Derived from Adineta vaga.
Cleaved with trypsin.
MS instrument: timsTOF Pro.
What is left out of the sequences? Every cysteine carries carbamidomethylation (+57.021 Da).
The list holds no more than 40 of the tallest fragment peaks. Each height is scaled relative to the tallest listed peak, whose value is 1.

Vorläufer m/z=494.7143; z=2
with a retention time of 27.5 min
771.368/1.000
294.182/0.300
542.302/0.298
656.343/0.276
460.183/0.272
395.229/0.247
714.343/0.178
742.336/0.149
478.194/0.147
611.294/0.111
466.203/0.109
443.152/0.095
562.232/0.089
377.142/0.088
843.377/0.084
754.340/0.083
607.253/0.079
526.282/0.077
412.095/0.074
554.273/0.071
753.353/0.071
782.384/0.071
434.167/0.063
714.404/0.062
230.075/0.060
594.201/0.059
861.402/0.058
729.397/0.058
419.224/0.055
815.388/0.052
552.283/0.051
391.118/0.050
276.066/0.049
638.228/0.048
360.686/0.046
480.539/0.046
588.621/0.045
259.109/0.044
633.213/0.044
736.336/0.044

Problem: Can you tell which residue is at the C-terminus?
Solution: Lysine, written K.

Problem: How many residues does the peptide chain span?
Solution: It contains 8 residues.

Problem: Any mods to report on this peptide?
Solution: Nope.

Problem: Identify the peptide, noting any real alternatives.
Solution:
  GCDNFTFK: 0.99

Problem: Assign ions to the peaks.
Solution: 276.066 internal CD; 294.182 y2; 395.229 y3; 466.203 y7^2; 478.194 internal DNFT; 542.302 y4; 594.201 b5; 656.343 y5; 753.353 y6-18; 754.340 y6-17; 771.368 y6